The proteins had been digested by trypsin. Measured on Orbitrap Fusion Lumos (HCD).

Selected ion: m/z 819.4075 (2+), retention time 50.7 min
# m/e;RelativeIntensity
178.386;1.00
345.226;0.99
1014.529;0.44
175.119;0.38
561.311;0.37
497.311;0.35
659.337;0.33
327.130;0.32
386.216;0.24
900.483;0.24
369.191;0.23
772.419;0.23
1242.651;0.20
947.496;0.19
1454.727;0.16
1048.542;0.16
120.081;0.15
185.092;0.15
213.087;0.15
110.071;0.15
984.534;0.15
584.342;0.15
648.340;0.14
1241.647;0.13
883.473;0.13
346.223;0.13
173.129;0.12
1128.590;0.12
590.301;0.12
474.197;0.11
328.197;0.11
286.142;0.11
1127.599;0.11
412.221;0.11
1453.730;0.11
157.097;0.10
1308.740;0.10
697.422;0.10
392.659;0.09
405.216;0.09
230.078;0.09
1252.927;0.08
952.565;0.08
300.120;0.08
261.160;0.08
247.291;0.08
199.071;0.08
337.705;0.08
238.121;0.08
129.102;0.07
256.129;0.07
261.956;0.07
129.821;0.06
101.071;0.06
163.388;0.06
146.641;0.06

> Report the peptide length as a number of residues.
14 residues.

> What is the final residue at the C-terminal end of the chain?
Arginine, R.

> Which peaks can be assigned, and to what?
175.119 y1 +R; 386.216 y3 +PN; 659.337 y5 +C(cam)L; 772.419 y6 +I; 900.483 y7 +Q; 1014.529 y8 +N; 1127.599 y9 +L; 1241.647 y10 +N; 1453.730 y12 +PD; 185.092 b2 +PS; 369.191 y3-NH3; 157.097 a2; 300.120 internal SPD; 327.130 internal PDN; 101.071 immonium Q; 1242.651 y10+i; 1454.727 y12+i

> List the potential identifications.
PSPDNLNQIC(cam)LPNR
P(correct): 99%
Could also be: nothing close

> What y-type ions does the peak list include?
y1, y3, y5, y6, y7, y8, y9, y10 and y12.